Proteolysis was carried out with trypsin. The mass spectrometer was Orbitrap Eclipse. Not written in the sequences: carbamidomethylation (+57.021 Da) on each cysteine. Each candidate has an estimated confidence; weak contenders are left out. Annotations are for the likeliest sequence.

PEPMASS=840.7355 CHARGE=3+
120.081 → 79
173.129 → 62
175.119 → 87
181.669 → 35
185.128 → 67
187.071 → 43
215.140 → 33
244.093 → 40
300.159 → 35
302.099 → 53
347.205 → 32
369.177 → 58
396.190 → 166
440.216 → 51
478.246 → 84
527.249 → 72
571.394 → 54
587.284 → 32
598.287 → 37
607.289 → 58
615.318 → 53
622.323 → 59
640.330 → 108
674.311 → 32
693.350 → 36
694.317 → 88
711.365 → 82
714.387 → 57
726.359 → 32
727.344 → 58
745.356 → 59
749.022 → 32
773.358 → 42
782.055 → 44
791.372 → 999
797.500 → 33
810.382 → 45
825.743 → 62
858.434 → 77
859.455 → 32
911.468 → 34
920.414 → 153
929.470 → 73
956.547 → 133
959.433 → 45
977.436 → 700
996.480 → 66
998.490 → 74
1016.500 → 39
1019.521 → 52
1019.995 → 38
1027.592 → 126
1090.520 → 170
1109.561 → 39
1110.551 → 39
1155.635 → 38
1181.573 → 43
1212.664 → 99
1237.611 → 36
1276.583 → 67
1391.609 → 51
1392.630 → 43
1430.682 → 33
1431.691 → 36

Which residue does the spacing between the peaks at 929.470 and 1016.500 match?
Taking the difference yields 87.030, in agreement with serine (S), residue mass 87.032.

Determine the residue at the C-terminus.
R = arginine.

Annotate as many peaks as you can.
175.119 -> y1 +R; 347.205 -> y3 +TA; 478.246 -> y4 +M; 607.289 -> y5 +E; 694.317 -> y6 +S; 791.372 -> y7 +P; 396.190 -> y7^2; 920.414 -> y8 +E; 977.436 -> y9 +G; 1090.520 -> y10 +L; 1276.583 -> y12 +GE; 1391.609 -> y13 +D; 185.128 -> b2 +IA; 640.330 -> b7; 711.365 -> b8 +A; 858.434 -> b9 +F; 929.470 -> b10 +A; 1016.500 -> b11 +S; 1430.682 -> b15; 773.358 -> y7-H2O; 959.433 -> y9-H2O; 622.323 -> b7-H2O; 693.350 -> b8-H2O; 911.468 -> b10-H2O; 998.490 -> b11-H2O; 187.071 -> int(GE); 302.099 -> int(DGE); 369.177 -> int(PDGV); 440.216 -> int(PDGVA); 587.284 -> int(PDGVAF); 120.081 -> F immonium; 1431.691 -> b15 iso1

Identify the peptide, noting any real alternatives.
IASPDGVAFASIDGELGEPSEMTAR
Reliability: 99%
Also possible: none close